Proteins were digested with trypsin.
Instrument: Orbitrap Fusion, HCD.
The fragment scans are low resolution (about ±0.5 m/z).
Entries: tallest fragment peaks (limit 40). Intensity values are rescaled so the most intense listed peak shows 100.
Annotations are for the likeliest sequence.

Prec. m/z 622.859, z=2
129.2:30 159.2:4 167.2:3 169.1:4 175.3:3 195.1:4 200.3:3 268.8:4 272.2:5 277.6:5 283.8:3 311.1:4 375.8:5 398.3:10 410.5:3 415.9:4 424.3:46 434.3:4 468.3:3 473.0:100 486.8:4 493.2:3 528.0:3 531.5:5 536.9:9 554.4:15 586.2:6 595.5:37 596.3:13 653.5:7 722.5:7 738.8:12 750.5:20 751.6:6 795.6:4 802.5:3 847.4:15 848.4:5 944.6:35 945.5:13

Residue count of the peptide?
Length: 12 residues.

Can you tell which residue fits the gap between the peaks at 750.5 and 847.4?
Delta = 96.9; match: proline (P) (residue mass 97.1).

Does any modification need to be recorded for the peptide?
No, there is none to report.

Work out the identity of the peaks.
473.0: y9^2, 424.3: y8^2, 944.6: y9, 750.5: y7, 554.4: y5, 847.4: y8, 945.5: y9 iso1, 398.3: b4, 536.9: y10^2, 653.5: y6, 751.6: y7 iso1, 375.8: y7^2, 848.4: y8 iso1, 272.2: y2-NH3, 175.3: y1

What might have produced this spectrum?
1. TAKPPPVPPANR, very strong, 99%

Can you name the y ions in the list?
y1, y5, y6, y7, y8, y9 and y10.

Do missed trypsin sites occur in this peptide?
Zero.